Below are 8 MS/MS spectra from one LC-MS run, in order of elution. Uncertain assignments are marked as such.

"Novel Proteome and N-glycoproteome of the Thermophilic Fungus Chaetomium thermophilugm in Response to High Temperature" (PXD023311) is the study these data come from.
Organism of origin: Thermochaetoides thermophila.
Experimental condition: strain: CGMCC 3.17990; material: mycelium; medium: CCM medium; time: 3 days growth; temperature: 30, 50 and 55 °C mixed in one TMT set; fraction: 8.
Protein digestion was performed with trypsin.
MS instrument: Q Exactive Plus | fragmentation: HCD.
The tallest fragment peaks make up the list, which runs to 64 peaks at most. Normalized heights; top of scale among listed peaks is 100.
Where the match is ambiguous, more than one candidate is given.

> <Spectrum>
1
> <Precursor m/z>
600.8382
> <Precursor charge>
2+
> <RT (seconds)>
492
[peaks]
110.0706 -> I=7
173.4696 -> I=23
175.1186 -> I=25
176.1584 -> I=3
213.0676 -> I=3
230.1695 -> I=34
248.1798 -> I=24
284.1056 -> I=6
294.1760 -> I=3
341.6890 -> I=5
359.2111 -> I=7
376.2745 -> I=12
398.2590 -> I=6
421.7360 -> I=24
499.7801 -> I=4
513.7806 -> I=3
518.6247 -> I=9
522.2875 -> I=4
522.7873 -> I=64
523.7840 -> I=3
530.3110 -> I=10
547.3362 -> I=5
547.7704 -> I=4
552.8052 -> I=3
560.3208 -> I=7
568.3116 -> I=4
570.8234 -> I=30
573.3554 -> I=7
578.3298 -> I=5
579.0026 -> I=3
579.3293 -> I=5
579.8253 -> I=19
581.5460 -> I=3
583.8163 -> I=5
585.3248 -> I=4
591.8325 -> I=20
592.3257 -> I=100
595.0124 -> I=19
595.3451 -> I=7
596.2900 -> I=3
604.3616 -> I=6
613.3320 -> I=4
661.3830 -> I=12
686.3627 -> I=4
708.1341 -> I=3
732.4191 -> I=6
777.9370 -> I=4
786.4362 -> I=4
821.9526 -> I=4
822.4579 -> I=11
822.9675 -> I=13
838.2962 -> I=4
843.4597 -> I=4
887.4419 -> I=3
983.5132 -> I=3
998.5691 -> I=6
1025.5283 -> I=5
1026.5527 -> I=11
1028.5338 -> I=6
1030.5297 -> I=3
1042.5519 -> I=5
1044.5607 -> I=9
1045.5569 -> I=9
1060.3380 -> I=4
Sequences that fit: none found

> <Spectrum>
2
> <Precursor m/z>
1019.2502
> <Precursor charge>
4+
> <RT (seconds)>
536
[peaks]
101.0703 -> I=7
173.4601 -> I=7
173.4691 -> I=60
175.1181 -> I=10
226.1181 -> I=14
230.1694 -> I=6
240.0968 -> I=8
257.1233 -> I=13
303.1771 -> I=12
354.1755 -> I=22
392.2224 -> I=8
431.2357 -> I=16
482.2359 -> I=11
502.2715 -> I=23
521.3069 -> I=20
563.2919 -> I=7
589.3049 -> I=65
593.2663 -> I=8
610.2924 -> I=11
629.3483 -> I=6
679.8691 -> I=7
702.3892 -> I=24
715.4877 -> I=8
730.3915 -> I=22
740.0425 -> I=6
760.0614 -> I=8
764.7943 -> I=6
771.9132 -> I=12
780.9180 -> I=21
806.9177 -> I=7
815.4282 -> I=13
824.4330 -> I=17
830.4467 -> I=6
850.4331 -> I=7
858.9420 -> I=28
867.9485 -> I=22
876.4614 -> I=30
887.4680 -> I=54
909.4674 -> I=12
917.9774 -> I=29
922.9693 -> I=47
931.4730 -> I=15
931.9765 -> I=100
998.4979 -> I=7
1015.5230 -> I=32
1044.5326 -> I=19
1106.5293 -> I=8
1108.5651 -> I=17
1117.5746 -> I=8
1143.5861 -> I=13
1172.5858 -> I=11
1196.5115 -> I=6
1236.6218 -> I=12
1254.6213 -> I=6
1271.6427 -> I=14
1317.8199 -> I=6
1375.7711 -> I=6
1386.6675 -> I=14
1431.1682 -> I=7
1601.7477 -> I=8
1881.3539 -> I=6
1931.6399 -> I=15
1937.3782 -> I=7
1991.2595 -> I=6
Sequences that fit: no reliable match

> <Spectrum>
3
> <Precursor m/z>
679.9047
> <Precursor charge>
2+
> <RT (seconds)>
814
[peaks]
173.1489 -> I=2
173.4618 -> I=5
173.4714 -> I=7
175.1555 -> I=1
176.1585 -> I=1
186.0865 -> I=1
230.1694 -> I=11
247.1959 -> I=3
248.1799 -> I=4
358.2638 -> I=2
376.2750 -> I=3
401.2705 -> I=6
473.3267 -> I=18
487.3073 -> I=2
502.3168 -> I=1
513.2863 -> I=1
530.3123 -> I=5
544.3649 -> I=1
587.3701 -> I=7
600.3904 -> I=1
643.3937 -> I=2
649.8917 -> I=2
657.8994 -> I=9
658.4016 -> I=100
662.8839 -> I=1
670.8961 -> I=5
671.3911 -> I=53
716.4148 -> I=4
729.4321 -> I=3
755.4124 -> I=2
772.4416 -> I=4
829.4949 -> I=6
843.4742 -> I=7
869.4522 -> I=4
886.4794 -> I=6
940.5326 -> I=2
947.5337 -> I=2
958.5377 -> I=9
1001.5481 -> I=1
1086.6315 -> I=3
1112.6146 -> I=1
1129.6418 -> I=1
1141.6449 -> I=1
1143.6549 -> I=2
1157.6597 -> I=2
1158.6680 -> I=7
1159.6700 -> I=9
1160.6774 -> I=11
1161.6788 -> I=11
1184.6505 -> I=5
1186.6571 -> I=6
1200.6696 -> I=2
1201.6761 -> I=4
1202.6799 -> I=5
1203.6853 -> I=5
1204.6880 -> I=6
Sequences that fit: unknown

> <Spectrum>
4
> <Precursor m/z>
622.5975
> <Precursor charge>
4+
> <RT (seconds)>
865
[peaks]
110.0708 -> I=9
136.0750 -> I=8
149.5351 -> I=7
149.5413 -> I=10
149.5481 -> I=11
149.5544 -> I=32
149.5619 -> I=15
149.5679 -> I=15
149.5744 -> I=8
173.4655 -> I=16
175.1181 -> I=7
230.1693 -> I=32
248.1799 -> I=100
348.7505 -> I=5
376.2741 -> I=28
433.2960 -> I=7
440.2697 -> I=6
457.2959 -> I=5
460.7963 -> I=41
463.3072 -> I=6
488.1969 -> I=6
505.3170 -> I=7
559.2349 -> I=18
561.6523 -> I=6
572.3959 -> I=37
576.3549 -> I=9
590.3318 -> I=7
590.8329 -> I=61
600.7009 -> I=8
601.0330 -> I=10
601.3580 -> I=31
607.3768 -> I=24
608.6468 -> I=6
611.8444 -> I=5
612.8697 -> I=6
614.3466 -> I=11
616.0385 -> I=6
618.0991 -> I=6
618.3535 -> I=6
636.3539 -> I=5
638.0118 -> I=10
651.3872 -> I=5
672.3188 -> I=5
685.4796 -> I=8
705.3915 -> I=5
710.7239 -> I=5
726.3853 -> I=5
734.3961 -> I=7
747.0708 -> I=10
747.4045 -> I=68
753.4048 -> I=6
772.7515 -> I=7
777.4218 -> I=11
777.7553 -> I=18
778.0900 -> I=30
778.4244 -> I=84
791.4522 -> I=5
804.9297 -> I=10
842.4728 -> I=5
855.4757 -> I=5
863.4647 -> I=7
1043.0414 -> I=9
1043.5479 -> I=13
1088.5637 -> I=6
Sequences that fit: not identified

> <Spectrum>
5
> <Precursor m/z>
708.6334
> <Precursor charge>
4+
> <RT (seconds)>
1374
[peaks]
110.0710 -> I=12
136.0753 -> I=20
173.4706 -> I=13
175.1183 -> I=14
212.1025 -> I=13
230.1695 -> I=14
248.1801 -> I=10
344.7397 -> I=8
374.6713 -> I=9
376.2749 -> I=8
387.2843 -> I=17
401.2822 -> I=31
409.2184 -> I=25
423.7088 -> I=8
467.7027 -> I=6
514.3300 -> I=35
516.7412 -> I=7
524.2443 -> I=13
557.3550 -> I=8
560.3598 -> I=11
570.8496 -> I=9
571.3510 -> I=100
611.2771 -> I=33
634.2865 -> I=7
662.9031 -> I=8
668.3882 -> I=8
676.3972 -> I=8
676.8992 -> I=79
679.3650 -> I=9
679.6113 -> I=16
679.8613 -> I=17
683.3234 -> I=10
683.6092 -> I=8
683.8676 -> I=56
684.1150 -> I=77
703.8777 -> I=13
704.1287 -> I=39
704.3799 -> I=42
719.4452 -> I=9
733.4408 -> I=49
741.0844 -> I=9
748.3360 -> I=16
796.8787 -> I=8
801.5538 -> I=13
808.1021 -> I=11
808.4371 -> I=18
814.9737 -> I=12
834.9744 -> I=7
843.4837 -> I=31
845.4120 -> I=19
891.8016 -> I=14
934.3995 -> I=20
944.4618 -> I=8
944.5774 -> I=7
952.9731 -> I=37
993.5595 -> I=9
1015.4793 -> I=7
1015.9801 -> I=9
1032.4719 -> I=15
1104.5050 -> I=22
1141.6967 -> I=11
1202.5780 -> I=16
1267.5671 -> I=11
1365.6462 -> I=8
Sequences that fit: unidentified

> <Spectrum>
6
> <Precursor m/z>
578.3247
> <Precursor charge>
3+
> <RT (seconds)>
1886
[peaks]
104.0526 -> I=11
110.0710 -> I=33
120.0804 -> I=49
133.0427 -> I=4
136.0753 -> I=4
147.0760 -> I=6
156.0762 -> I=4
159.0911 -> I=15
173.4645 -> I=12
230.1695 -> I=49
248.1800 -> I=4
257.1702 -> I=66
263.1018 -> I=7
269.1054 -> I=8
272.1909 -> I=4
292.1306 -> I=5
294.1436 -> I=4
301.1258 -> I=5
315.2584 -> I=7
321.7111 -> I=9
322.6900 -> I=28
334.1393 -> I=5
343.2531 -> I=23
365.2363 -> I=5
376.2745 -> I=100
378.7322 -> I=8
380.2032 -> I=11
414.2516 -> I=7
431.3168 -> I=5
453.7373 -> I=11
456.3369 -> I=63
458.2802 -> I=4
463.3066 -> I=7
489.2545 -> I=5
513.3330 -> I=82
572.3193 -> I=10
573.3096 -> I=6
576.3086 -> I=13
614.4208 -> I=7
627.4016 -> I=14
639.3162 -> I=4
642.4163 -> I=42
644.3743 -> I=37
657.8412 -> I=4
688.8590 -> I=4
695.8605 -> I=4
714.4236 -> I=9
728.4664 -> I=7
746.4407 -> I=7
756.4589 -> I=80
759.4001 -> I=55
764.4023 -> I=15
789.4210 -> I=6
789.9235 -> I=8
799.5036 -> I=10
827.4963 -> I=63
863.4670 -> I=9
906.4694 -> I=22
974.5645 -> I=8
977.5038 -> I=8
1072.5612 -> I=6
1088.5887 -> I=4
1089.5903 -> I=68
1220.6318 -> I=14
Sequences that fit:
  [TMT6plex]-EILELC[Carbamidomethyl]PWSK[TMT6plex] 0.40
Marked peaks: y1 376.2745, tag ion 230.1695, y5 906.4694, imm(W) 159.0911, y5++ 453.7373, precursor-H2O+++ 572.3193, b4 714.4236, y2 463.3066, y4 746.4407, imm(C(cam)) 133.0427

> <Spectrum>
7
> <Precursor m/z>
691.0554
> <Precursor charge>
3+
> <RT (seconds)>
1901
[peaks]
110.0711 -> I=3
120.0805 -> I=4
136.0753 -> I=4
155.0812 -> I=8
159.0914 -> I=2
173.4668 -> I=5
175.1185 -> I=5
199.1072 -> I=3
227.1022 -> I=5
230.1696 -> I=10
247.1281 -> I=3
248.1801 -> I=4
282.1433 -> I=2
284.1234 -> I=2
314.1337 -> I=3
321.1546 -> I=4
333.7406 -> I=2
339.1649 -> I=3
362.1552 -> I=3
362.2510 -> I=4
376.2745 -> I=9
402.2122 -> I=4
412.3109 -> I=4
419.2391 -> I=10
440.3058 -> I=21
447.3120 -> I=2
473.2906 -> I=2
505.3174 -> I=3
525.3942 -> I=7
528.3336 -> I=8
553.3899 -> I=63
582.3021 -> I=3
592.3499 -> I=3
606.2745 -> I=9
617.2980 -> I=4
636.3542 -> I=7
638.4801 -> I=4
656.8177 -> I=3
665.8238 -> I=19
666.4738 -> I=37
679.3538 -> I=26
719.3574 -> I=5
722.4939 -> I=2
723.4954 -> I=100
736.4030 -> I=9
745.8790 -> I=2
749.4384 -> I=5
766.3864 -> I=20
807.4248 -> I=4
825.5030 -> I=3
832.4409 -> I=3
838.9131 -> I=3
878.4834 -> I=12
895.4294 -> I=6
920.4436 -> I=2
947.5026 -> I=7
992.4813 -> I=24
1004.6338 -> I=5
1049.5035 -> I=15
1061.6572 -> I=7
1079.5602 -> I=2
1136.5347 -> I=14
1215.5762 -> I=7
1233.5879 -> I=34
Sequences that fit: unknown

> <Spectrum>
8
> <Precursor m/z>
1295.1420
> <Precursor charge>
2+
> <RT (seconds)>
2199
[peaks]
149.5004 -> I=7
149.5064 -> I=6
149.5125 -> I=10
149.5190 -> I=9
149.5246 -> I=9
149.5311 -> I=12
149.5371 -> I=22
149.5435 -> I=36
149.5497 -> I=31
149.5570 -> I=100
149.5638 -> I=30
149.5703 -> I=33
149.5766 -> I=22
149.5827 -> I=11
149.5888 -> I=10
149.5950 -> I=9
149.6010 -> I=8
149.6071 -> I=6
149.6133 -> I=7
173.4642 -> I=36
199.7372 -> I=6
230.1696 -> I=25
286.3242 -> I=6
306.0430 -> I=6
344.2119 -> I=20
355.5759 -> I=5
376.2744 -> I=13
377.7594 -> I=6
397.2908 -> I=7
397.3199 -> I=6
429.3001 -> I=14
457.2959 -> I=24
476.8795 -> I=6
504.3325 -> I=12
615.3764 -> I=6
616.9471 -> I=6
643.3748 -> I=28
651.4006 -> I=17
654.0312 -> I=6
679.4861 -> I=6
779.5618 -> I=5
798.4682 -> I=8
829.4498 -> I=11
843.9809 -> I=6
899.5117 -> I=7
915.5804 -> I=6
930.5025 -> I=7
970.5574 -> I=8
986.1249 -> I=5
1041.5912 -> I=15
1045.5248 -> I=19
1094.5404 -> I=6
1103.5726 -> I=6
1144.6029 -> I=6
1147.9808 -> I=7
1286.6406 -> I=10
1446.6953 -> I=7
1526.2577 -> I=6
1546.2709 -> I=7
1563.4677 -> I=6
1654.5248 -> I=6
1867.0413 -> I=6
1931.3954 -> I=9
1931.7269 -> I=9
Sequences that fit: unknown